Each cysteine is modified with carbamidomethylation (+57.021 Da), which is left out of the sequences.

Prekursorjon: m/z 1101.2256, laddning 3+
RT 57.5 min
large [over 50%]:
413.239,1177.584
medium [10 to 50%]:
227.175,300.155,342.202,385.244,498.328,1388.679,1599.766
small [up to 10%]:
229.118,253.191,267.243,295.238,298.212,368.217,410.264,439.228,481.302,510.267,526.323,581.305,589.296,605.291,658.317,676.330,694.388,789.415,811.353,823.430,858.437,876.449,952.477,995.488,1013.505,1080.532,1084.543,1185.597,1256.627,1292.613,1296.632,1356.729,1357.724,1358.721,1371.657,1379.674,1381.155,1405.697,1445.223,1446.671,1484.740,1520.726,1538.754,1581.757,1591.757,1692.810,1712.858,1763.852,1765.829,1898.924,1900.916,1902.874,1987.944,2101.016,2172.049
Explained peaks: 227.175: b2; 229.118: int LD; 298.212: int LAL; 300.155: int LDA; 342.202: b3; 385.244: a4; 413.239: b4; 439.228: y3; 498.328: a5; 510.267: y4; 526.323: b5; 581.305: y5; 589.296: y11 2+; 605.291: int PSGSYL; 694.388: y6; 823.430: y7; 952.477: y8; 1080.532: y10; 1177.584: y11; 1292.613: y12; 1296.632: y25 2+; 1379.674: y27-H2O 2+; 1388.679: y27 2+; 1405.697: y13; 1445.223: y28 2+; 1520.726: y14; 1591.757: y15; 1692.810: y16; 1763.852: y17; 1900.916: y18; 1987.944: y19; 2101.016: y20; 2172.049: y21
Candidate peptides:
1) LLDALPSGSYLALSHATADLDPGAEELAATYR (99%)
Formula: C146H229N37O50
Theoretical neutral mass: 3300.6514 Da
Precursor error: +1.1 ppm
Bonds covered: 23 of 31

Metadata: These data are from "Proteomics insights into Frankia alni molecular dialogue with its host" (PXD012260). Sample: Frankia alni ACN14a. Sample conditions: strain: ACN14a. Cleaved with trypsin. Data acquired on Q Exactive.